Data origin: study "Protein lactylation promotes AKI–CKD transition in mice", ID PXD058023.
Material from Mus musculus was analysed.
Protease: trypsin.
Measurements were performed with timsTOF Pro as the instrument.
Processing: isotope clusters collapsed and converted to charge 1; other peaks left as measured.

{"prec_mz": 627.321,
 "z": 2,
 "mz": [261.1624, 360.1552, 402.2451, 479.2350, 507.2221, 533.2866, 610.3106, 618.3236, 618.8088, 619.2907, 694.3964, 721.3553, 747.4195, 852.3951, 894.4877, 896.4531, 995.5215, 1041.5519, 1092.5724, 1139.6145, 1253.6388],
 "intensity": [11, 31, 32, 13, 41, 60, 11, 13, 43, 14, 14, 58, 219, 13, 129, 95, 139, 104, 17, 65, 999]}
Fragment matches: 360.16 b3 | 402.25 y3 | 507.22 b4 | 533.29 y4 | 618.81 precursor-NH3++ | 721.36 b5 | 747.42 y5 | 852.40 b6 | 894.49 y6 | 1041.55 y7 | 1253.64 precursor
Assignment: DPFFK[+86.0368]MLNR
Chance of being right: 0.90
Mods: hydroxyisobutyrylation on K5 | Theoretical neutral mass: 1252.6274 Da | Cleavages seen: 5 of 8 | From protein: Presequence protease, mitochondrial (Pitrm1, Q8K411) | Residues: 121-129 | Protein's organism: Mus musculus | Measured neutral mass: 1252.627 Da